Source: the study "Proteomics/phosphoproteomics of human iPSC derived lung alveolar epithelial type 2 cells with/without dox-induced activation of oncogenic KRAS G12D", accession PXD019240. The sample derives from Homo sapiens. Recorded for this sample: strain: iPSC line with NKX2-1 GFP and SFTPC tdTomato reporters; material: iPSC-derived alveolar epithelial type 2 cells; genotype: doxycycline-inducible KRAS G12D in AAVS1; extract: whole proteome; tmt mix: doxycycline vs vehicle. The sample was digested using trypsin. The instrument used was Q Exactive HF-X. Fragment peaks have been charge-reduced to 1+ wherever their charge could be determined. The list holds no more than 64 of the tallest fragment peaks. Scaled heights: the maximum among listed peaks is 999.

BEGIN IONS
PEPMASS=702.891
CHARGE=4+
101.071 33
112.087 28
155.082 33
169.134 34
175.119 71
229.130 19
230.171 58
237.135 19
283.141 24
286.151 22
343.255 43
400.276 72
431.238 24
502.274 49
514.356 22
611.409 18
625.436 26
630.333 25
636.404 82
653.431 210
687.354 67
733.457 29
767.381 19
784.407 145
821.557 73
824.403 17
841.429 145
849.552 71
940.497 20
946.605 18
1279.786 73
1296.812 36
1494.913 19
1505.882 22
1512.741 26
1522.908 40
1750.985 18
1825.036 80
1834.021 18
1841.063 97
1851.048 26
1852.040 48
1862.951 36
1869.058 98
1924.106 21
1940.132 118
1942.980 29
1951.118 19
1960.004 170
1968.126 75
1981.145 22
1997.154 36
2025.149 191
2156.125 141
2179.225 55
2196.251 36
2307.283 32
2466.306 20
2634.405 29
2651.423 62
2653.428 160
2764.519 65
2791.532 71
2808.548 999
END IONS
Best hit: (tmt)-LGPRPVPPPRPESTGTVGPGQAQQR (almost certain)
Formula: C119[13C]4H203N38[15N]O36; Theoretical neutral mass: 2807.5357 Da; Protein: Caskin-2 (CASKIN2, Q8WXE0); Residues: 1123-1147; Taxon: Homo sapiens
Peak identities: 175.12 [y1]; 431.24 [y3]; 502.27 [y4]; 630.33 [y5]; 687.35 [y6]; 784.41 [y7]; 841.43 [y8]; 940.50 [y9]; 1512.74 [y15]; 1862.95 [y18]; 1960.00 [y19]; 2156.13 [y21]; 2466.31 [y24]; 343.26 [b1]; 400.28 [b2]; 653.43 [b4]; 849.55 [b6]; 946.61 [b7]; 1296.81 [b10]; 1522.91 [b12]; 1869.06 [b16]; 1968.13 [b17]; 2025.15 [b18]; 2179.23 [b20]; 2307.28 [b21]; 286.15 [y2-NH3]; 767.38 [y7-NH3]; 824.40 [y8-NH3]; 1942.98 [y19-NH3]; 636.40 [b4-NH3]; 733.46 [b5-NH3]; 1279.79 [b10-NH3]; 1505.88 [b12-NH3]; 1750.99 [b15-NH3]; 1851.05 [b16-H2O]; 1852.04 [b16-NH3]; 625.44 [a4]; 821.56 [a6]; 1494.91 [a12]; 1841.06 [a16]; 1940.13 [a17]; 1997.15 [a18]; 2808.55 [parent]; 155.08 [int. GP]; 283.14 [int. PGQ]; 101.07 [imm. Q]; 112.09 [imm. R-NH3]; 230.17 [whole tag]